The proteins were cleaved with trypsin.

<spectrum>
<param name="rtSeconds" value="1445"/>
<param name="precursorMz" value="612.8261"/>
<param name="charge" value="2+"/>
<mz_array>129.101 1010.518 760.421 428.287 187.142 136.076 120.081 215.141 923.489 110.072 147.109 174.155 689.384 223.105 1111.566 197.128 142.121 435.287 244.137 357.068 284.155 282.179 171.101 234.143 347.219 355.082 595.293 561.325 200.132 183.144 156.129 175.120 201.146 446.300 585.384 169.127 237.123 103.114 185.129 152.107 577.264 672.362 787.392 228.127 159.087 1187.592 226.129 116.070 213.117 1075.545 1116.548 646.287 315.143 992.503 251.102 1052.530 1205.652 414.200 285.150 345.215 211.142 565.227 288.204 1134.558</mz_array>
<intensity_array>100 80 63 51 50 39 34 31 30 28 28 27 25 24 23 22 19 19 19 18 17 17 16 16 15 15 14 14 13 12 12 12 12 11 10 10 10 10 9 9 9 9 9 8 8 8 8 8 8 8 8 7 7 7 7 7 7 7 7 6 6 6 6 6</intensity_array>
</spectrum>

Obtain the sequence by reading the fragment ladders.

A precursor at m/z 612.8261 with charge 2+ means a neutral mass of 1223.638 Da.

y series read C-terminus first; origin at water plus a proton (19.018):
y2 234.143: +215.125 = perhaps K + S (order unknown)
y4 446.300: +212.157 = perhaps L/I + V (order unknown)
y5 561.325: +115.025 = D
y6 689.384: +128.059 = Q
y7 760.421: +71.037 = A
y8 923.489: +163.068 = Y
y9 1010.518: +87.029 = S
y10 1111.566: +101.048 = T
From the last y ion up to MH+: 113.08 = L/I

Putting the steps together: LTSYAQD[212.157][215.125]. This is not a full sequence. L = Leu or Ile.

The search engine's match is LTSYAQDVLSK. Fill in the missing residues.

212.157: VL, 212.152 by calculation
215.125: SK, 215.127 by calculation
Calculated mass 1223.640 Da; observed 1223.638 Da.

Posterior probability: 0.99
Explained peaks:
m/z 129.101: y1-H2O
m/z 136.076: Y immonium
m/z 187.142: a2
m/z 197.128: b2-H2O
m/z 215.141: b2
m/z 234.143: y2
m/z 251.102: int(SY)
m/z 414.200: int(AQDV)
m/z 428.287: y4-H2O
m/z 446.300: y4
m/z 561.325: y5
m/z 672.362: y6-NH3
m/z 689.384: y6
m/z 760.421: y7
m/z 923.489: y8
m/z 992.503: y9-H2O
m/z 1010.518: y9
m/z 1111.566: y10